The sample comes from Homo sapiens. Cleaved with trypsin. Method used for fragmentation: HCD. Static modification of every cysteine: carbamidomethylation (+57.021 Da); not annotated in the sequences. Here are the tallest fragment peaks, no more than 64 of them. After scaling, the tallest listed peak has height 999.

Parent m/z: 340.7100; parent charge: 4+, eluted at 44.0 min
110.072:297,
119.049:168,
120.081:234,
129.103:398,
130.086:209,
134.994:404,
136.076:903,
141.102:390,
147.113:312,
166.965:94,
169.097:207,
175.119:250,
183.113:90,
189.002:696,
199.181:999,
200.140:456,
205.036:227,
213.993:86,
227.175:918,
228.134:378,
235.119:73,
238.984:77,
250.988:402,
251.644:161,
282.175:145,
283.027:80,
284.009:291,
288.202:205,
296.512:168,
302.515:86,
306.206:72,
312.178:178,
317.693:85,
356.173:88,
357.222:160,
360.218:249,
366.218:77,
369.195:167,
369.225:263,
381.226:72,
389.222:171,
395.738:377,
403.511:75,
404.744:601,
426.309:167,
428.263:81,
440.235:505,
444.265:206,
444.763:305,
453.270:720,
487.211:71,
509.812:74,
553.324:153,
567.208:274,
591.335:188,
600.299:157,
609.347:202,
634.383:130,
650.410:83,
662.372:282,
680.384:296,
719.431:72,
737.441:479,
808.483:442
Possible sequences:
1) LLN[Deamidated]LPASLRPHK (prob. 60%)
2) LLNLPASLRPHK as its M+1 isotope (prob. 30%)
The 1 Da shift has two readings: isotope or deamidation.
Protein: Trafficking protein particle complex subunit 9 (TRAPPC9, Q96Q05)
Location: 545-556
Observed mass: 1358.811 Da
Peak labels for the leading candidate:
immonium H 110.072
y1-H2O 129.103
y1-NH3 130.086
y1 147.113
a2 199.181
b2 227.175
y8 3+ 302.515
y6-H2O 2+ 360.218
y6 2+ 369.225
y3 381.226
y7-H2O 2+ 395.738
y7 2+ 404.744
internal ASLR 428.263
y8-H2O 2+ 444.265
y8 2+ 453.270
y9 2+ 509.812
y5 650.410
y6-H2O 719.431
y6 737.441
y7 808.483